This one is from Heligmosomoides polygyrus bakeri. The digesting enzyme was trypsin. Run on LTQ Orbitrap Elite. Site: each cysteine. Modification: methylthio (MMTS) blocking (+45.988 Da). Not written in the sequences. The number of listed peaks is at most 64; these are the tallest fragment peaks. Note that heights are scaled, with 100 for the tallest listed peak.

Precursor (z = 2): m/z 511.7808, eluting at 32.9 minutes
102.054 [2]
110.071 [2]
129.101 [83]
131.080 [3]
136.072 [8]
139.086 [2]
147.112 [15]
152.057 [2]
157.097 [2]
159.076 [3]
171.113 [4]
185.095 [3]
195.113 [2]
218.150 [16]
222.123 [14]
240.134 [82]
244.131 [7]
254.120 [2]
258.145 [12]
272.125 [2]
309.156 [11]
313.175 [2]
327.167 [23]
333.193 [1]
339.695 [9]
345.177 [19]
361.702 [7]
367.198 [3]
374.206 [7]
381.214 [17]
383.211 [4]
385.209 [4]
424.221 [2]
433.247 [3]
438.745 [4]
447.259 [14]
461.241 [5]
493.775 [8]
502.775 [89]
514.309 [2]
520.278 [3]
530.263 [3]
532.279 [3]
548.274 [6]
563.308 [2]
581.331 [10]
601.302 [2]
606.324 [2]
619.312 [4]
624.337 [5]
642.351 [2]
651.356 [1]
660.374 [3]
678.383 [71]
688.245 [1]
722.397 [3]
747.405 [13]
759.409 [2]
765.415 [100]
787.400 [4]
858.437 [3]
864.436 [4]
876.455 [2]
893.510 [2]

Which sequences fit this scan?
{"EKSPSLYAK": "99%"}

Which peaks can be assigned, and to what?
147.112 -> y1, 218.150 -> y2, 381.214 -> y3, 581.331 -> y5, 678.383 -> y6, 339.695 -> y6^2, 765.415 -> y7, 383.211 -> y7^2, 893.510 -> y8, 447.259 -> y8^2, 258.145 -> b2, 345.177 -> b3, 642.351 -> b6, 876.455 -> b8, 129.101 -> y1-H2O, 660.374 -> y6-H2O, 747.405 -> y7-H2O, 374.206 -> y7-H2O^2, 438.745 -> y8-NH3^2, 240.134 -> b2-H2O, 327.167 -> b3-H2O, 424.221 -> b4-H2O, 624.337 -> b6-H2O, 787.400 -> b7-H2O, 858.437 -> b8-H2O, 102.054 -> a1, 502.775 -> precursor-H2O^2, 272.125 -> int(SPS), 385.209 -> int(SPSL), 461.241 -> int(PSLY), 532.279 -> int(PSLYA)

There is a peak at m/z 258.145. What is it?
The peak at m/z 258.145 comes from b2, that is, the first 2 residues (EK), charge 1+.

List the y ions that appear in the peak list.
y1, y2, y3, y5, y6, y7 and y8.

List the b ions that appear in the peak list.
b2, b3, b6 and b8.